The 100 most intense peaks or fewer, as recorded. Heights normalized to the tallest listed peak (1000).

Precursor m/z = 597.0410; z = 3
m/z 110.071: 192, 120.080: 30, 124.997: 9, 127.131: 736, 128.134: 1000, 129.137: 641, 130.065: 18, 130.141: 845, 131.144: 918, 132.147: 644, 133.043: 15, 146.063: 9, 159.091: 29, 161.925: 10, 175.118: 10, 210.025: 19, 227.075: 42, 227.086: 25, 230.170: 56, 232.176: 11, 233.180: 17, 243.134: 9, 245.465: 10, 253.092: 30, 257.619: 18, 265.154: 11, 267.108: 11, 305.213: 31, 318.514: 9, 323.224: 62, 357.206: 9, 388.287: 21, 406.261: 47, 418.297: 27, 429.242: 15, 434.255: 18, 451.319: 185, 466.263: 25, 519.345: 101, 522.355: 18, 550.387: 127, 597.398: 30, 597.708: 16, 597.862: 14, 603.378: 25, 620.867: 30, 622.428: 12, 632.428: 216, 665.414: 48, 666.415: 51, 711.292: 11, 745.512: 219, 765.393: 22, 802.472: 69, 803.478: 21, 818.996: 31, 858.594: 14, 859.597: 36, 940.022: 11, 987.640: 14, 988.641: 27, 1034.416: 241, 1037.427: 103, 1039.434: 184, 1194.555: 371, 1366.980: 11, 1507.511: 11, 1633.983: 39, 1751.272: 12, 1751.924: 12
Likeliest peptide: (tmtpro)-TILLIEHDVK(tmtpro), firm
Mods: a TMTpro tag on the N-terminus and a TMTpro tag on K10
Formula: C70[13C]14H143N15[15N]4O22
Precursor error: +0.3 ppm
Matched intensity: 77%
Assigned peaks: 110.071 is Imm-H | 127.131 is reporter ion | 128.134 is reporter ion | 129.137 is reporter ion | 130.141 is reporter ion | 131.144 is reporter ion | 132.147 is reporter ion | 243.134 is internal-IE | 253.092 is internal-HD | 267.108 is internal-EH | 305.213 is tag ion | 406.261 is b1 | 451.319 is y1 | 466.263 is y5++ | 519.345 is b2 | 550.387 is y2 | 632.428 is b3 | 665.414 is y3 | 745.512 is b4 | 802.472 is y4 | 803.478 is y4 M+1 | 858.594 is b5 | 987.640 is b6

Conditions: Digestion: trypsin. Measured on Orbitrap Exploris 480. Fragment peaks have been charge-reduced to 1+ wherever their charge could be determined.